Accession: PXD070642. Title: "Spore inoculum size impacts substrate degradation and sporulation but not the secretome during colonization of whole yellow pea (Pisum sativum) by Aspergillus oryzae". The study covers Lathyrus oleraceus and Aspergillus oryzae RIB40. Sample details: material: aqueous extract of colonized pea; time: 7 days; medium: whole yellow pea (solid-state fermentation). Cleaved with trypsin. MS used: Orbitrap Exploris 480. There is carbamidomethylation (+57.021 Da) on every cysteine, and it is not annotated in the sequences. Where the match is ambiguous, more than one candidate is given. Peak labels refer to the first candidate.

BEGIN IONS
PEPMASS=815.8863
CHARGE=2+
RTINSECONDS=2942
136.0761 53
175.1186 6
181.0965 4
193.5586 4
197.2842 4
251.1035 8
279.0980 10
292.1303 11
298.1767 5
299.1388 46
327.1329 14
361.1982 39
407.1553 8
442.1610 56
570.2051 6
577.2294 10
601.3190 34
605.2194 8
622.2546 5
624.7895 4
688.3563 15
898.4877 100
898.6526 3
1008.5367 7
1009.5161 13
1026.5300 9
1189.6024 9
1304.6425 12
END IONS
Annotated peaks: 601.3190 (y(5)); 688.3563 (y(6) +S); 898.4877 (y(8) +PL); 1026.5300 (y(9) +Q); 1189.6024 (y(10) +Y); 1304.6425 (y(11) +D); 327.1329 (b(2) +YY); 442.1610 (b(3) +D); 605.2194 (b(4) +Y); 1008.5367 (y(9)-H2O); 1009.5161 (y(9)-NH3); 299.1388 (a(2)); 577.2294 (a(4)); 251.1035 (internal YD-CO); 279.0980 (internal YD); 292.1303 (internal YQ); 298.1767 (internal PLS); 407.1553 (internal DYQ); 136.0761 (immonium Y)
Top hit: YYDYQPLSPEVEK
Confidence: 99%
Calculated mass: 1629.7563 Da
Error: +1.1 ppm
Explained intensity: 85%
Bond coverage: 6 of 12
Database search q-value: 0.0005
Protein: Formate dehydrogenase (AO090701000046, Q2U9F8)
Protein positions: 189-201
Protein's organism: Aspergillus oryzae
Neutral mass: 1629.758 Da
Peptide ends: one end was not made by the enzyme
Order taken from the database: P6-L7, P9-K13